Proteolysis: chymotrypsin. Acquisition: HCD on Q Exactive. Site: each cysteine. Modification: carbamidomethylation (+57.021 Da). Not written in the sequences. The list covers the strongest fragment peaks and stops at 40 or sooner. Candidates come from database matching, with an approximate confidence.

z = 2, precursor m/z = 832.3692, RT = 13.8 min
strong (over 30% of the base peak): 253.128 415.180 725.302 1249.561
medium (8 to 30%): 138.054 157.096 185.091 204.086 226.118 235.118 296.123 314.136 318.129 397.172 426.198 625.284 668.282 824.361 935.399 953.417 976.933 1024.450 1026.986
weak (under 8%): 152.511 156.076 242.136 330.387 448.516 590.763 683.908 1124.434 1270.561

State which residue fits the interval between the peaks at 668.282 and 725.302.
Taking the difference yields 57.020, in agreement with glycine (G), residue mass 57.021.

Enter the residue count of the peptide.
Residues: 16.

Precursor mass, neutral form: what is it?
The expression (m/z − 1.00728) × 2 evaluates to 1662.724 Da.

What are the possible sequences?
PSETPQAEVGPTGCPH, probability 99%

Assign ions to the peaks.
1249.561 -> y12+, 725.302 -> y7+, 253.128 -> y2+, 415.180 -> b4+, 625.284 -> y12++, 397.172 -> b4-H2O+, 668.282 -> y6+, 314.136 -> b3+, 1024.450 -> y10+, 185.091 -> b2+, 824.361 -> y8+, 235.118 -> y2-H2O+, 296.123 -> b3-H2O+, 318.129 -> internal SET, 426.198 -> internal PQAE, 226.118 -> internal PQ, 953.417 -> y9+, 935.399 -> y9-H2O+, 157.096 -> a2+, 156.076 -> y1+

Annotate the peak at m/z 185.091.
The ion b2+ accounts for m/z 185.091: the first 2 residues (PS), charge 1+.

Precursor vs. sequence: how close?
The calculated m/z comes out at 832.3727, for an error of -4.2 ppm.